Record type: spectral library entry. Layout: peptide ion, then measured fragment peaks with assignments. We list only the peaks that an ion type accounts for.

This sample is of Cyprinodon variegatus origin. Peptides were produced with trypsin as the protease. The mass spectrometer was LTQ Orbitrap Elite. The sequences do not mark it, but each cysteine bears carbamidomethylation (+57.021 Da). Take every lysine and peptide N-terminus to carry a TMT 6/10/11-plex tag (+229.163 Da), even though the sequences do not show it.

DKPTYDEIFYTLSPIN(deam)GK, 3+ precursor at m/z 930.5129
120.08	5	immonium F
136.08	6	immonium Y
185.09	3	internal-SP
230.17	13	whole tag
345.20	3	b1
376.28	4	y1
433.30	27	y2
532.31	3	b5²⁺
548.32	30	y3
661.41	9	y4
702.46	5	b2
758.46	14	y5
845.50	7	y6
1178.65	58	b6
1279.69	25	a7
1307.69	100	b7
1392.78	12	a8
1420.77	50	b8
Reliability: 0.99

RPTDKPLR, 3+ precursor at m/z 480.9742
112.09	7	immonium R-NH3
175.12	31	y1
230.17	24	whole tag
350.20	10	b4²⁺
368.23	8	y3-NH3
385.26	8	y3
386.27	6	b1
520.32	6	b5-NH3²⁺
682.37	9	b4-NH3
699.40	25	b4
742.51	29	y4
1055.64	39	y7
1440.90	100	prec
Reliability: 0.98